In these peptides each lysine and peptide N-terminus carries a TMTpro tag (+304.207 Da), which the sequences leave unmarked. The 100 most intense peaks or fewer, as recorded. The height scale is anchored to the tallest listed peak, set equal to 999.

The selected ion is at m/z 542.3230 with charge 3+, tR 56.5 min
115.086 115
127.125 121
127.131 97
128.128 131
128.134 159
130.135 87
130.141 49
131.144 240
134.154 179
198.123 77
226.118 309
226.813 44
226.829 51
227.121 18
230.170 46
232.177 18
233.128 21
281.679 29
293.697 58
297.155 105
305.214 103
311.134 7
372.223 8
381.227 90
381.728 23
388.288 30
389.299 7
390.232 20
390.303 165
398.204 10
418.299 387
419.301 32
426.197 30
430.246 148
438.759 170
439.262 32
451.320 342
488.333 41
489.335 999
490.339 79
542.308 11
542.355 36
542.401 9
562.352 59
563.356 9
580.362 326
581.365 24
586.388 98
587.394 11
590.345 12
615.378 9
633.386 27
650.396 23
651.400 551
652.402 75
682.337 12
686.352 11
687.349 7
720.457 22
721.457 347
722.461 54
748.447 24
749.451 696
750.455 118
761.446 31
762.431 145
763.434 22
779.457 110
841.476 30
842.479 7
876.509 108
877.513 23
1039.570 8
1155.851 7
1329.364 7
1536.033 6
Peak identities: 451.320 y1 +K, 580.362 y2 +E, 651.400 y3 +A, 779.457 y4 +Q, 390.232 y4^2+, 876.509 y5 +P, 438.759 y5^2+, 1039.570 y6 +Y, 418.299 b1 +I, 489.335 b2 +A, 586.388 b3 +P, 749.451 b4 +Y, 562.352 y2-H2O, 281.679 y2-H2O^2+, 633.386 y3-H2O, 761.446 y4-H2O, 762.431 y4-NH3, 381.227 y4-H2O^2+, 430.246 y5-NH3^2+, 390.303 a1, 721.457 a4, 198.123 internal-PQ-CO, 226.118 internal-PQ, 297.155 internal-PQA, 426.197 internal-PQAE, 305.214 tag ion, 127.125 tag reporter, 127.131 tag reporter, 128.128 tag reporter, 128.134 tag reporter, 130.135 tag reporter, 130.141 tag reporter, 131.144 tag reporter, 134.154 tag reporter, 227.121 internal-PQ M+1, 381.728 y4-H2O^2+ M+1, 419.301 b1 M+1, 439.262 y5^2+ M+1, 490.339 b2 M+1, 563.356 y2-H2O M+1, 581.365 y2 M+1, 587.394 b3 M+1, 652.402 y3 M+1, 722.461 a4 M+1, 750.455 b4 M+1, 763.434 y4-NH3 M+1, 877.513 y5 M+1
Candidate: IAPYPQAEK (99%)
PTMs: only the fixed ones | Molecular formula: C63[13C]14H123N13[15N]4O20 | Theoretical neutral mass: 1623.9481 Da | Precursor mass error: -0.6 ppm | Intensity explained: 91% | Backbone bonds with an ion: 8 of 8 | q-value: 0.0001 | Residues whose order the peaks leave open: none

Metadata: The protease here was trypsin. Tandem mass spectra were obtained on Orbitrap Fusion Lumos.